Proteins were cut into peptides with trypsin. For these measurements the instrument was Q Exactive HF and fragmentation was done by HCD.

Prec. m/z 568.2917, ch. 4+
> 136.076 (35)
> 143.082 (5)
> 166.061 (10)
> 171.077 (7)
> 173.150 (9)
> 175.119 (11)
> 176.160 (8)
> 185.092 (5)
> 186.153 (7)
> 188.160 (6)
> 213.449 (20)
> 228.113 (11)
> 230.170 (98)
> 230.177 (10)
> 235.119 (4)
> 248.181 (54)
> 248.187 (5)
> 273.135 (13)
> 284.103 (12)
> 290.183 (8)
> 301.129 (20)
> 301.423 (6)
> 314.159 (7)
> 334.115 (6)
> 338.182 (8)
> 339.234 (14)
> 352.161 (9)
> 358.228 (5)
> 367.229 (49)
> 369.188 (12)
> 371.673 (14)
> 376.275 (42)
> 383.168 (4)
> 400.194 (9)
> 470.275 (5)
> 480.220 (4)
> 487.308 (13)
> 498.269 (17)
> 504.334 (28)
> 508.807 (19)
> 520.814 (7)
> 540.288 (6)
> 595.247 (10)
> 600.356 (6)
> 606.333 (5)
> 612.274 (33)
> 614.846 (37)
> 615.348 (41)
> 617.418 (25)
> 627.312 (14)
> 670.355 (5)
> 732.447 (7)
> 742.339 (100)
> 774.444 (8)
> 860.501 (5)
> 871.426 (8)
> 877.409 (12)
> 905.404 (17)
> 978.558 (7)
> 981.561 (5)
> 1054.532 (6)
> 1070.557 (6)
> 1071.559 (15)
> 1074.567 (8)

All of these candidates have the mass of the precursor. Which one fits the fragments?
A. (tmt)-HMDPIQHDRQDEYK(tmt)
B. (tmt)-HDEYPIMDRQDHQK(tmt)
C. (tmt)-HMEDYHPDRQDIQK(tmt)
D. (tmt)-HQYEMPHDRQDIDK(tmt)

C
The matched b and y ions number 3 for A, 4 for B, 14 for C and 2 for D.

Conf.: confident
Peak labels: 742.339 [b4] | 230.170 [cleaved tag] | 367.229 [b1] | 376.275 [y1] | 615.348 [y8 2+ M+1] | 614.846 [y8 2+] | 136.076 [imm. Y] | 612.274 [int(PDRQD)] | 504.334 [y2] | 617.418 [y3] | 301.129 [int(YH)] | 508.807 [y6 2+] | 905.404 [b5] | 498.269 [b2] | 339.234 [a1] | 627.312 [b3] | 371.673 [b4 2+] | 273.135 [int(YH-CO)] | 487.308 [y2-NH3] | 877.409 [a5] | 369.188 [int(PDR)] | 400.194 [int(DRQ)] | 732.447 [y4] | 314.159 [b3 2+] | 606.333 [y8-NH3 2+] | 470.275 [a2] | 860.501 [y5] | 235.119 [int(HP)]